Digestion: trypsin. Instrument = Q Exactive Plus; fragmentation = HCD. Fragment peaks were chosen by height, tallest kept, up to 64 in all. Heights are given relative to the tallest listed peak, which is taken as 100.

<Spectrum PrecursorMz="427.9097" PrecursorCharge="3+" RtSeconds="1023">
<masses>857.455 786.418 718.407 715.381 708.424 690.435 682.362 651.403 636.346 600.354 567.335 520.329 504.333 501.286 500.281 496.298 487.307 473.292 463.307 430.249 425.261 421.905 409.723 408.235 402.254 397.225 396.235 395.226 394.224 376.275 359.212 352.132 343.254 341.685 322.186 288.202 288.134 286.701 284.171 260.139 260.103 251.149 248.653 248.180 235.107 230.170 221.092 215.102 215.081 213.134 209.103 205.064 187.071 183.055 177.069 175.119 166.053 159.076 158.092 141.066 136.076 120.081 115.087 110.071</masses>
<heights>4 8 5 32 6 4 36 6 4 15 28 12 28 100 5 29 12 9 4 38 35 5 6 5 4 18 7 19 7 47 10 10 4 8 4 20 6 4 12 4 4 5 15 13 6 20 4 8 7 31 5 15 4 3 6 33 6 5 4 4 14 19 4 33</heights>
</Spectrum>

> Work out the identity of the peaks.
175.119 y1 +R, 288.202 y2 +L, 425.261 y3 +H, 213.134 y3(2+), 496.298 y4 +A, 248.653 y4(2+), 567.335 y5 +A, 284.171 y5(2+), 682.362 y6 +D, 341.685 y6(2+), 359.212 b1 +[TMT6plex]-E, 430.249 b2 +A, 501.286 b3 +A, 600.354 b4 +V, 715.381 b5 +D, 786.418 b6 +A, 857.455 b7 +A, 158.092 y1-17, 408.235 y3-17, 402.254 a2, 473.292 a3, 421.905 p-18(3+), 159.076 internal-DA-28, 187.071 internal-DA, 209.103 internal-AH, 215.102 internal-VD, 251.149 internal-HL, 322.186 internal-AHL, 110.071 imm H, 230.170 whole tag

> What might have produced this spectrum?
[TMT6plex]-EAAVDAAHLR, high

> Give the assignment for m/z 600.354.
What appears at m/z 600.354 is b4, namely the first 4 residues (EAAV), charge 1+.

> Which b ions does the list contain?
b1, b2, b3, b4, b5, b6 and b7.

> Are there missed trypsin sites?
Missed cleavages: none.